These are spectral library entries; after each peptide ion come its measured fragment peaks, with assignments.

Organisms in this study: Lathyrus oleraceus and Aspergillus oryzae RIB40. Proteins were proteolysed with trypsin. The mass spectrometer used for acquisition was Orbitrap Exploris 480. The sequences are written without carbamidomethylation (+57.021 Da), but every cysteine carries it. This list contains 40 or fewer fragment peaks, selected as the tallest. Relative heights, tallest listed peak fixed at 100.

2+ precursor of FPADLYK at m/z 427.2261
120.081|100 = imm(F)
127.039|2
129.103|11 = y1-18
130.086|8 = y1-17
132.066|4
136.076|7 = imm(Y)
141.102|4 = PA-28 internal
147.113|14 = y1
169.097|5 = PA internal
174.056|2
185.165|34
213.160|22
217.134|8 = a2
219.149|2
229.118|17 = DL internal
245.129|3 = b2
284.124|17 = PAD internal
300.156|5 = ADL internal
310.176|14 = y2
314.171|6
345.212|2
347.122|11
353.692|72 = y6^2
369.213|8
394.216|2
397.208|14 = PADL internal
423.261|8 = y3
431.193|2 = b4
493.282|2
497.315|3
511.294|2
516.279|2
520.310|2
532.277|7
538.287|10 = y4
560.271|6 = PADLY internal
596.391|2
609.325|34 = y5
624.382|2
706.379|37 = y6
Est. probability: 99%

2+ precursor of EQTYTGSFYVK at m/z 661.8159
129.067|45
136.076|67 = imm(Y)
143.119|21
147.077|31
147.113|49 = y1
148.509|21
175.122|19
185.165|34
195.950|20
240.099|77 = b2-18
246.180|18 = y2
258.109|40 = b2
300.965|24
323.135|24
341.143|35 = b3-18
409.246|30 = y3
629.224|20
700.372|55 = y6
801.420|100 = y7
863.970|20
964.476|47 = y8
1065.526|56 = y9
1110.566|29
1111.566|41
Est. probability: 99%